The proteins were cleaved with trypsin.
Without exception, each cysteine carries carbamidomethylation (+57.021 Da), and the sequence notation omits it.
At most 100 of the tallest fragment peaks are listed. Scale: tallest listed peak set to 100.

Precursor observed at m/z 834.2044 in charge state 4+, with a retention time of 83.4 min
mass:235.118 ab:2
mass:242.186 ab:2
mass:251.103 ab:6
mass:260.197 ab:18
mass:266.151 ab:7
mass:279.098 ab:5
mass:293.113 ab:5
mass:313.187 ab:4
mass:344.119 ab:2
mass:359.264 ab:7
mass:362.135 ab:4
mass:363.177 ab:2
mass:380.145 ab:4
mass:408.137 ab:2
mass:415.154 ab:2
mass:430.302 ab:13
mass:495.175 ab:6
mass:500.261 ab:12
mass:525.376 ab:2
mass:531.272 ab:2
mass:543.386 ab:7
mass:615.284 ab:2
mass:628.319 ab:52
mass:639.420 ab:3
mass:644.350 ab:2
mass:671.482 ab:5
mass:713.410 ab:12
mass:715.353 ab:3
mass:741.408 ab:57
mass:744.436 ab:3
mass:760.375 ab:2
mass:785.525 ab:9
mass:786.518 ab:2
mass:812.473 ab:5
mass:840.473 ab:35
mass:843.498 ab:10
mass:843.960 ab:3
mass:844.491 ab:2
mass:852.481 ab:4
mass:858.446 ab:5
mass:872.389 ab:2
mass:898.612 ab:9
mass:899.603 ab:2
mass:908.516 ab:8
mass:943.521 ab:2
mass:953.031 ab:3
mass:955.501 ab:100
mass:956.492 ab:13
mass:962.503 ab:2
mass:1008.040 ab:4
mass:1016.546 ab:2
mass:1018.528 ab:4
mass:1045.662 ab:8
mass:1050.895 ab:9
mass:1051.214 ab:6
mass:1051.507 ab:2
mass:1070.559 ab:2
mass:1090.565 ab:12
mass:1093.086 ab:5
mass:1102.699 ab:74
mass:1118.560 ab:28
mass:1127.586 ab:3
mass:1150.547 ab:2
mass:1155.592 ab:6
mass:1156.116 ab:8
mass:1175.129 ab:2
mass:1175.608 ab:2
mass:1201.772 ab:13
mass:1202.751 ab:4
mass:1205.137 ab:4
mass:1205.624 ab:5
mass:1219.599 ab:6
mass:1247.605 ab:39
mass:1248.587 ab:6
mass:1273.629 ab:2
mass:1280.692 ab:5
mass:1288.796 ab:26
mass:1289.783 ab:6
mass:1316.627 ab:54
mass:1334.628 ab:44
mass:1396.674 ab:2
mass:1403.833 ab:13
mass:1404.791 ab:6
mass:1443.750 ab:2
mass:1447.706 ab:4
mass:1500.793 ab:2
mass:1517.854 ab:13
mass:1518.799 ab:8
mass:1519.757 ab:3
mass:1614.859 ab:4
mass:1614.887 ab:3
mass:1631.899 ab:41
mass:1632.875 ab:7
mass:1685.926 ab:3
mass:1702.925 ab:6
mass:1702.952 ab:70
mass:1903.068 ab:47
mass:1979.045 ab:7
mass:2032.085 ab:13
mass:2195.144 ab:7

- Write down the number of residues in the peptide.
  31 residues in total.

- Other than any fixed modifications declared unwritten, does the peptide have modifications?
  No.

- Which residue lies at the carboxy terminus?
  It is lysine (K).

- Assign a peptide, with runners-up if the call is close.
  IAPPAPHQIVDYESLANNDSVGFLNKLAVLK
Match probability: 0.99

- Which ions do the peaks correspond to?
  y2 at 260.197 | y3 at 359.264 | y4 at 430.302 | y5 at 543.386 | y6 at 671.482 | y7 at 785.525 | y8 at 898.612 | y9 at 1045.662 | y10 at 1102.699 | y11 at 1201.772 | y12 at 1288.796 | y13 at 1403.833 | y14 at 1517.854 | y15 at 1631.899 | y16 at 1702.952 | y17++ at 908.516 | y18 at 1903.068 | y19 at 2032.085 | y19++ at 1016.546 | y20 at 2195.144 | y21++ at 1155.592 | y22++ at 1205.137 | y2-H2O at 242.186 | y15-NH3 at 1614.887 | y16-NH3 at 1685.926 | y18-NH3++ at 943.521 | y19-NH3++ at 1008.040 | b27-H2O++ at 1443.750 | APP internal at 266.151 | NND internal at 344.119 | YES-H2O internal at 362.135 | PHQ internal at 363.177 | YES internal at 380.145 | DYE internal at 408.137 | ANND internal at 415.154 | DYES internal at 495.175 | PPAPH internal at 500.261 | PPAPHQ internal at 628.319 | PAPHQI internal at 644.350

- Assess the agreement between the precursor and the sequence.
  From the calculated m/z, 834.2015, an error of +3.5 ppm follows.